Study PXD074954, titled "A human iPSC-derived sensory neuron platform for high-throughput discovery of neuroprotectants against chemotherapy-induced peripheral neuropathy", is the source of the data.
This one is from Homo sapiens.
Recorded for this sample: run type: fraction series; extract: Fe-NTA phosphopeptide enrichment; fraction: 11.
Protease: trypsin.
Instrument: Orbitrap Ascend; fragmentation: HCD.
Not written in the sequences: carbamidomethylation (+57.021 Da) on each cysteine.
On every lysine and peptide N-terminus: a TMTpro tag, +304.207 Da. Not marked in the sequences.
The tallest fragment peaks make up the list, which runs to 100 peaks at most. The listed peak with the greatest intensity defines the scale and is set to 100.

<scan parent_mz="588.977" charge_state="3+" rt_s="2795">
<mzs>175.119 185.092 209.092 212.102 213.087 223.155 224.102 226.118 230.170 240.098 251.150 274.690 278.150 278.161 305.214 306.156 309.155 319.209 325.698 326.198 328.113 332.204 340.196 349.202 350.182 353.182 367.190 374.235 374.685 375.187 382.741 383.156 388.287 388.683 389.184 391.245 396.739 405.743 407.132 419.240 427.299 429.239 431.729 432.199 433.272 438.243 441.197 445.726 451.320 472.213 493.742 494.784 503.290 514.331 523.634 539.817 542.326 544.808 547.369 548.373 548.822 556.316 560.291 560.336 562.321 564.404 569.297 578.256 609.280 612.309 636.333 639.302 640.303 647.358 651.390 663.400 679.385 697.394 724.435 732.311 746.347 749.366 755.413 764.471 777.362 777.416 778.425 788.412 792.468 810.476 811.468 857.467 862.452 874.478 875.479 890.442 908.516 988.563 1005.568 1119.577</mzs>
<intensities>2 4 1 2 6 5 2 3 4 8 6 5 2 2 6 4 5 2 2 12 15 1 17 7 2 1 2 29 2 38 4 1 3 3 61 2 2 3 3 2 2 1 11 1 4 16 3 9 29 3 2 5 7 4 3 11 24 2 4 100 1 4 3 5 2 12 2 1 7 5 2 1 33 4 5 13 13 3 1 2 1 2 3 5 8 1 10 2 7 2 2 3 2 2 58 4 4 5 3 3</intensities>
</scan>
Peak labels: 185.09 is int(PD-CO) | 213.09 is int(PD) | 223.16 is int(HL-CO) | 251.15 is int(HL) | 274.69 is y2^2 | 305.21 is whole tag | 306.16 is int(PAH) | 328.11 is int(PDD) | 332.20 is y3^2 | 340.20 is b4-H3PO4^2 | 389.18 is b4^2 | 396.74 is b5-H3PO4^2 | 419.24 is int(PAHL) | 429.24 is y5-H2O^2 | 438.24 is y5^2 | 441.20 is int(LPDD) | 445.73 is b5^2 | 451.32 is y1 | 472.21 is b1 | 494.78 is y6^2 | 542.33 is b3-H3PO4 | 548.37 is y2 | 556.32 is precursor-H3PO4^3 | 560.29 is b8-H3PO4^2 | 609.28 is b8^2 | 612.31 is a3 | 640.30 is b3 | 647.36 is y9^2 | 663.40 is y3 | 679.39 is b4-H3PO4 | 749.37 is a4 | 777.36 is b4 | 778.43 is y4 | 792.47 is b5-H3PO4 | 857.47 is y5-H2O | 862.45 is a5 | 875.48 is y5 | 890.44 is b5 | 988.56 is y6 | 1119.58 is b8-H3PO4
ID: S[+79.9663]PAHLPDDPK [99%]
Elemental formula: C63[13C]14H124N15[15N]4O25P
Theoretical neutral mass: 1763.9104 Da
Neutral mass: 1763.909 Da
Cleavage: one end was not made by the enzyme